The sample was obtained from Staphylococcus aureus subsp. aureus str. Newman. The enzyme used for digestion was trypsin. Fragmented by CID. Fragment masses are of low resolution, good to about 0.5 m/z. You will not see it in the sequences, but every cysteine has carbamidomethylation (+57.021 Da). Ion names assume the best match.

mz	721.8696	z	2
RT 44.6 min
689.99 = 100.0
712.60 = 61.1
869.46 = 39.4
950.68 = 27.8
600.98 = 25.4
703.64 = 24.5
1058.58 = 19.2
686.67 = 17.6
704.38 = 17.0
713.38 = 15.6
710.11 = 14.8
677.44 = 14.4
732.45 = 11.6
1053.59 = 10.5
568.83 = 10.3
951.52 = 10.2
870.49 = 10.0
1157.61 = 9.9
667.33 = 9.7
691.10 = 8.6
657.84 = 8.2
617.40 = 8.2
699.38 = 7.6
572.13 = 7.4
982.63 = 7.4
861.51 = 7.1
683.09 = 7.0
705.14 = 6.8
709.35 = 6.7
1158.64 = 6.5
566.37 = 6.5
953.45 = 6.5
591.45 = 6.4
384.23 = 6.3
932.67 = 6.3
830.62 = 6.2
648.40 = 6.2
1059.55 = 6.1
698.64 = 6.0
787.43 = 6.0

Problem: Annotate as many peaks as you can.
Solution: 617.40: y5 | 732.45: y6 | 869.46: y7 | 982.63: y8 | 1053.59: y9 | 600.98: y10++ | 712.60: p-H2O++ | 870.49: y7 13C

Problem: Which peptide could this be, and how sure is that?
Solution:
* IEM[Oxidation]ALHDTEIVR (confidence 99%)

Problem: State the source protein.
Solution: Formate acetyltransferase (pflB, Q99WZ7), residues 504 to 515.

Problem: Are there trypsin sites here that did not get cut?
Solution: The peptide contains none.

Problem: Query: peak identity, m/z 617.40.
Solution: m/z 617.40: y5, the last 5 residues (TEIVR), charge 1+.

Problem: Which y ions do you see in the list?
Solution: y5, y6, y7, y8, y9 and y10.